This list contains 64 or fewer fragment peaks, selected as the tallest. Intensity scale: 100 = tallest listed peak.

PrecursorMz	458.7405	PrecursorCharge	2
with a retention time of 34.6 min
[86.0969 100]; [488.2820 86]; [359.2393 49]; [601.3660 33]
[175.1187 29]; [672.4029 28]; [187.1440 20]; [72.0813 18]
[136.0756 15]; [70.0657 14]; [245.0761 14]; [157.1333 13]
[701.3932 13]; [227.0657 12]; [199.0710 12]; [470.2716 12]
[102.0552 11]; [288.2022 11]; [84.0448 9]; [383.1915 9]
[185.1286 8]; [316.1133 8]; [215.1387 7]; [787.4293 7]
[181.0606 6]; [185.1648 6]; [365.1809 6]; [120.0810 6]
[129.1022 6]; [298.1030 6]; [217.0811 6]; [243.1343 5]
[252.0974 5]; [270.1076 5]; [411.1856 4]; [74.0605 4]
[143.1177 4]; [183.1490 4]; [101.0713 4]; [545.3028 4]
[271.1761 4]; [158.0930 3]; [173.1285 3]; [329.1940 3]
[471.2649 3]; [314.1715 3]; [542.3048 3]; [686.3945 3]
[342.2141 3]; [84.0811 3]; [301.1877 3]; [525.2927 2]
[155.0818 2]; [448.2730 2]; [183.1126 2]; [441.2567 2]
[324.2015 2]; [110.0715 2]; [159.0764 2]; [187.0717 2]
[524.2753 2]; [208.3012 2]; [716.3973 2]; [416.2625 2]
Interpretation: EDALEAIR (99%)
Mods: none; Molecular formula: C38H65N11O15; Calculated mass: 915.4662 Da; Matched intensity: 70%; Cleavages seen: 7 of 7; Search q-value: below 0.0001; Protein match: Phosphomethylpyrimidine kinase (RAM_44000, A0A9R0P6R9); Location: 119-126; Taxon: Amycolatopsis mediterranei; Residues whose order the peaks leave open: none
What each peak is:
[86.0969 100] (imm L/I); [488.2820 86] (y4+); [359.2393 49] (y3+); [601.3660 33] (y5+)
[175.1187 29] (y1+); [672.4029 28] (y6+); [187.1440 20] (?); [72.0813 18] (?)
[136.0756 15] (?); [70.0657 14] (?); [245.0761 14] (b2+); [157.1333 13] (int AL-CO)
[701.3932 13] (?); [227.0657 12] (b2-H2O+); [199.0710 12] (?); [470.2716 12] (y4-H2O+)
[102.0552 11] (a1+); [288.2022 11] (y2+); [84.0448 9] (imm E-H2O); [383.1915 9] (?)
[185.1286 8] (int AL); [316.1133 8] (b3+); [215.1387 7] (int LE-CO); [787.4293 7] (y7+)
[181.0606 6] (?); [185.1648 6] (?); [365.1809 6] (?); [120.0810 6] (?)
[129.1022 6] (?); [298.1030 6] (b3-H2O+); [217.0811 6] (a2+); [243.1343 5] (int LE)
[252.0974 5] (?); [270.1076 5] (?); [411.1856 4] (b4-H2O+); [74.0605 4] (?)
[143.1177 4] (?); [183.1490 4] (?); [101.0713 4] (?); [545.3028 4] (?)
[271.1761 4] (y2-NH3+); [158.0930 3] (y1-NH3+); [173.1285 3] (?); [329.1940 3] (?)
[471.2649 3] (?); [314.1715 3] (int ALE); [542.3048 3] (?); [686.3945 3] (?)
[342.2141 3] (y3-NH3+); [84.0811 3] (?); [301.1877 3] (y5++); [525.2927 2] (?)
[155.0818 2] (?); [448.2730 2] (?); [183.1126 2] (?); [441.2567 2] (?)
[324.2015 2] (?); [110.0715 2] (?); [159.0764 2] (int DA-CO); [187.0717 2] (int DA)
[524.2753 2] (?); [208.3012 2] (?); [716.3973 2] (?); [416.2625 2] (?)

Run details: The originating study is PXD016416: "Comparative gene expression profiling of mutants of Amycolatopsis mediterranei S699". Species of origin: Amycolatopsis mediterranei S699. Recorded for this sample: material: cells. The proteins were cleaved with trypsin. Instrument used: Q Exactive.